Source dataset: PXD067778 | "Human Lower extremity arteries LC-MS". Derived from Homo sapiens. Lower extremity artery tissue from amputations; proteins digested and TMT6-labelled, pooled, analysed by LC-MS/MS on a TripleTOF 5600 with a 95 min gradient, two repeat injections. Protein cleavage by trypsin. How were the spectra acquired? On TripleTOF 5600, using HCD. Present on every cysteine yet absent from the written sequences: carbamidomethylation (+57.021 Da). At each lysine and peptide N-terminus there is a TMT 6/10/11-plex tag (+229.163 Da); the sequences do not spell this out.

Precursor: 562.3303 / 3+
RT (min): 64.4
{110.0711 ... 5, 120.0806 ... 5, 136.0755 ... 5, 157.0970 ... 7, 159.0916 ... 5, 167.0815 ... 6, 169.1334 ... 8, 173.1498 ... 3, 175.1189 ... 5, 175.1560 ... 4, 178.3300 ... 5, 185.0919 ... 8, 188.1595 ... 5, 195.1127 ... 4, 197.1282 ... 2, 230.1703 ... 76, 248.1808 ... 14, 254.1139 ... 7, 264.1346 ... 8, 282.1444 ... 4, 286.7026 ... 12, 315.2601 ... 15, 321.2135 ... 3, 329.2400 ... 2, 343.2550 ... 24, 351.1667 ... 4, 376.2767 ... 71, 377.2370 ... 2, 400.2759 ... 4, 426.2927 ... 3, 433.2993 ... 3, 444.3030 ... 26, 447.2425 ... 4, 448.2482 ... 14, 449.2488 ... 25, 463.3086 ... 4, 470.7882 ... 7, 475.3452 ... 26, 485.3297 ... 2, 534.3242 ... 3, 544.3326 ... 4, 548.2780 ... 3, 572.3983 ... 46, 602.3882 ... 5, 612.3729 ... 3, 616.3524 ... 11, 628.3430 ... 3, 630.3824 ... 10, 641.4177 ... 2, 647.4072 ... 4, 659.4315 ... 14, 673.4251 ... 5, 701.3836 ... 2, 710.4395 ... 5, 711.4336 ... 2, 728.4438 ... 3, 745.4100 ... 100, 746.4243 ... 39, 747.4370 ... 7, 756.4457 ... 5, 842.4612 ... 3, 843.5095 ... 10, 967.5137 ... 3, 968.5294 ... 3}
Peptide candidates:
* ITWDPPSSPVK, 0.99
Modified residues: only the fixed ones
Monoisotopic mass: 1683.9602 Da
Mass error: +5.3 ppm
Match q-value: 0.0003
Protein match: Collagen alpha-1(XIV) chain (COL14A1, Q05707)
Taxon: Homo sapiens
Neutral mass: 1683.969 Da
Order not shown by the fragments: P6-S7
Identified fragments:
mz,ion
745.4100,b4
230.1703,whole tag
376.2767,y1
572.3983,y3
475.3452,y2
444.3030,b2
343.2550,b1
315.2601,a1
659.4315,y4
448.2482,y10(3+)
286.7026,y3(2+)
630.3824,b3
843.5095,y6
264.1346,internal PPS-H2O
169.1334,internal PV-CO
185.0919,internal PS
157.0970,internal PS-CO
470.7882,y7(2+)
167.0815,internal PS-H2O
602.3882,a3
159.0916,imm(W)
195.1127,internal PP
282.1444,internal PPS
842.4612,b5
426.2927,b2-H2O
612.3729,b3-H2O
321.2135,y4-H2O(2+)
197.1282,internal PV
641.4177,y4-H2O